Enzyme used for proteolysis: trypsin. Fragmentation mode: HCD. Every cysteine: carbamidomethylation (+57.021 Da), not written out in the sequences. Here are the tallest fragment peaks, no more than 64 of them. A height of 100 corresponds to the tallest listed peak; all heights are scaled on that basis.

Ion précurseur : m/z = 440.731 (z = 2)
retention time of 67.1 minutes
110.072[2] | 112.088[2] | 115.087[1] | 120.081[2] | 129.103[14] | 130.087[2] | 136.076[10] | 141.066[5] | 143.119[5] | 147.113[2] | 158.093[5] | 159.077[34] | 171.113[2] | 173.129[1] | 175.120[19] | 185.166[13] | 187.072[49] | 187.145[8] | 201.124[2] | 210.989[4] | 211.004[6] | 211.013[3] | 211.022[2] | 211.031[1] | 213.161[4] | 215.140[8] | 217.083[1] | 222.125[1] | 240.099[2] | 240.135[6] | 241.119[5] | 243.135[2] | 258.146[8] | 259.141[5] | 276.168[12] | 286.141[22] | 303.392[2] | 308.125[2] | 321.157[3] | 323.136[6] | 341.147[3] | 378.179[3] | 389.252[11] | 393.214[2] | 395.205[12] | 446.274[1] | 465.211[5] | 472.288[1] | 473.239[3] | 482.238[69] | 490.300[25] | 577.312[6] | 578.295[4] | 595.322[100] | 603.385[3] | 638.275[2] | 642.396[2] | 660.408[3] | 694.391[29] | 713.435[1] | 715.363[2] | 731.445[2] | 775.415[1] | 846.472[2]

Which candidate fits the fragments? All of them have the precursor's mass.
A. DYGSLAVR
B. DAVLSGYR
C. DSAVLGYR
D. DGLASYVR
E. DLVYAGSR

Answer B: DAVLSGYR.

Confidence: 99%
Assignments: 595.322: y5, 482.238: y4, 187.072: b2, 159.077: a2, 694.391: y6, 286.141: b3, 175.120: y1, 185.166: int VL-CO, 395.205: y3, 136.076: immonium Y, 258.146: a3, 577.312: y5-H2O, 158.093: y1-NH3, 465.211: y4-NH3, 143.119: int AV-CO, 213.161: int VL, 578.295: y5-NH3, 321.157: y2-NH3, 378.179: y3-NH3, 201.124: int LS, 112.088: immonium R-NH3, 171.113: int AV, 308.125: int SGY, 173.129: int LS-CO
Probable co-eluting peptide: IEKTDAGLTITR (3+), giving 243.135: b2, 276.168: y2, 389.252: y3, 490.300: y4, 603.385: y5, 660.408: y6, 715.363: b7, 731.445: y7, 846.472: y8